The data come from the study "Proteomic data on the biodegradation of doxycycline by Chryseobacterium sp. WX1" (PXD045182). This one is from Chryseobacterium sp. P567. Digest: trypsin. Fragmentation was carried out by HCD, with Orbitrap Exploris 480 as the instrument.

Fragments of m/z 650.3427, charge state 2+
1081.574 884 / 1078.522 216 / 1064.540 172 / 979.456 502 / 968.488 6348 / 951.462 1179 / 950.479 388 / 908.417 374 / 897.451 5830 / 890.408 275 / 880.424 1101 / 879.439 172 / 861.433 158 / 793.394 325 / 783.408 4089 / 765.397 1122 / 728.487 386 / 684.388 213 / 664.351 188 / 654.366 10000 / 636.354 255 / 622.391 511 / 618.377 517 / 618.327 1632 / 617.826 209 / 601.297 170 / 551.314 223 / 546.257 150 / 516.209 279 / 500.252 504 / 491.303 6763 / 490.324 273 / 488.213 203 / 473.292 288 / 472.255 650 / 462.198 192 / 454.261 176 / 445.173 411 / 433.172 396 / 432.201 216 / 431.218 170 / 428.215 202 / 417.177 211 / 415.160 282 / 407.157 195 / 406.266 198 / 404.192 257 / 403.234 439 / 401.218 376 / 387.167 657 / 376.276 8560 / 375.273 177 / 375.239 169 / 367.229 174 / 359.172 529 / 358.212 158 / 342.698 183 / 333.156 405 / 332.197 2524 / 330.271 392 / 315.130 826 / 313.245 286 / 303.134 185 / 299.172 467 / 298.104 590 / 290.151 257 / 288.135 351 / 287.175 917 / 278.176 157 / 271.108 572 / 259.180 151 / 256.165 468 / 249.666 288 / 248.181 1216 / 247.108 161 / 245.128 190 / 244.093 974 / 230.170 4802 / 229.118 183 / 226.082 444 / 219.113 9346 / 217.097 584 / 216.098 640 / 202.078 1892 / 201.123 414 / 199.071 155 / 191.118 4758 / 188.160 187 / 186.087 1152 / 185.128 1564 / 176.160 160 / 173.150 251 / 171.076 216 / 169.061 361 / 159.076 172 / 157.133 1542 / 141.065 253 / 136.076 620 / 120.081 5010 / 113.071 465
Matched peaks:
imm(F): 120.08
imm(Y): 136.08
internal AI-CO: 157.13
internal AI: 185.13
internal AN: 186.09
a(2): 191.12
internal NE-CO: 216.10
b(2): 219.11
internal NE-H2O: 226.08
whole tag: 230.17
internal NE: 244.09
internal AIA: 256.17
internal IAN: 299.17
internal ANE: 315.13
b(3): 332.20
a(4): 375.24
y(1): 376.28
b(4): 403.23
internal NEY: 407.16
internal IANE: 428.22
y(2)-H2O: 473.29
y(2): 491.30
b(5)-NH3: 500.25
y(3)-H2O: 636.35
y(3): 654.37
y(4)-H2O: 765.40
y(4): 783.41
y(5)-H2O: 879.44
y(5)-NH3: 880.42
y(5): 897.45
y(6)-H2O: 950.48
y(6)-NH3: 951.46
y(6): 968.49
y(7)-NH3: 1064.54
y(7): 1081.57
Likeliest peptide: FAIANEYDK[+229.1629]
Chance of being right: 0.99
Not ruled out: none close
Mods: a TMT 6/10/11-plex tag on K9
Molecular formula: C57[13C]4H91N12[15N]O18
Calculated monoisotopic mass: 1298.6710 Da
Precursor error: -0.1 ppm
Explained intensity: 78%
Bond coverage: 7 of 8
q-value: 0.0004
Protein match: Insulinase family protein (EU348_21315, A0A411DTD9)
Residues: 154-162